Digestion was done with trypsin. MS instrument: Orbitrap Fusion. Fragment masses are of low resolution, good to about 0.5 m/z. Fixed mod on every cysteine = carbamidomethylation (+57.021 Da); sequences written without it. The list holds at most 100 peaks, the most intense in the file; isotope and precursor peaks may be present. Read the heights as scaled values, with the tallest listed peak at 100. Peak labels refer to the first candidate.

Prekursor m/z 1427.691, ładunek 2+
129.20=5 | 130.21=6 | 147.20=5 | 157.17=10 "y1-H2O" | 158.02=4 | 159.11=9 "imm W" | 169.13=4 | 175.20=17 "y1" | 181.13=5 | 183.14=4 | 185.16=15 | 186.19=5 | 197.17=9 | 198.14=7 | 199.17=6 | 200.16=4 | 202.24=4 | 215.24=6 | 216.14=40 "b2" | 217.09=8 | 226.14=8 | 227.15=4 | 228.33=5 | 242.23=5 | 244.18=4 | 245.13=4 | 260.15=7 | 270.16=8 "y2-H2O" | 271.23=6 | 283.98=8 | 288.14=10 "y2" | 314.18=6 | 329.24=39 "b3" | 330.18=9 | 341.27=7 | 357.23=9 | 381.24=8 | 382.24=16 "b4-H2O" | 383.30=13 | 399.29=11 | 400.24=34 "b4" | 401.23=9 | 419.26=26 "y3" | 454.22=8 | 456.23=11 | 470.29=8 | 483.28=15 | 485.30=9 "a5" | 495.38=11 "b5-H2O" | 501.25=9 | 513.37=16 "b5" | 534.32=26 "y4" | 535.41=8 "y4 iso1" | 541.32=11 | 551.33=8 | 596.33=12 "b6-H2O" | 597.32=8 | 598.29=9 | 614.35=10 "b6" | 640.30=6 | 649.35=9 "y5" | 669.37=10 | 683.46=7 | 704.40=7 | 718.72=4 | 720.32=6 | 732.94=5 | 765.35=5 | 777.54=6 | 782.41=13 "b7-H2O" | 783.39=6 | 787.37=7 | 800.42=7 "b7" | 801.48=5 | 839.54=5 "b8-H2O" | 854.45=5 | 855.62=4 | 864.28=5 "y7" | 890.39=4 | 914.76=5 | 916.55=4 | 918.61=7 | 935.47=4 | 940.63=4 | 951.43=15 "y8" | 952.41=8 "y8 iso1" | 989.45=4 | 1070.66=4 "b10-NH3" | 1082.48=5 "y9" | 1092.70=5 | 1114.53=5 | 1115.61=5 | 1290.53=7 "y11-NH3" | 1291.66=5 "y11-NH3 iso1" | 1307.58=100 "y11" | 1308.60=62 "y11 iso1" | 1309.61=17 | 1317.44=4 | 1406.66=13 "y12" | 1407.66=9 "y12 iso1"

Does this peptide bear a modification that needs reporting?
No.

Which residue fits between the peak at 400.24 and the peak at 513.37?
Subtraction gives 113.13, which matches the residue mass of leucine or isoleucine (L/I) (113.08).

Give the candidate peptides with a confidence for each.
#1 SQLALTWGTETFIVPQMSNTDDMIR, secure, 99%

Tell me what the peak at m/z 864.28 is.
m/z 864.28 is identified as y7, representing the last 7 residues (NTDDMIR), charge 1+.

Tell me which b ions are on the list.
b2, b3, b4, b5, b6 and b7.

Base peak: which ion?
m/z 1307.58 = y11; the last 11 residues (PQMSNTDDMIR), charge 1+.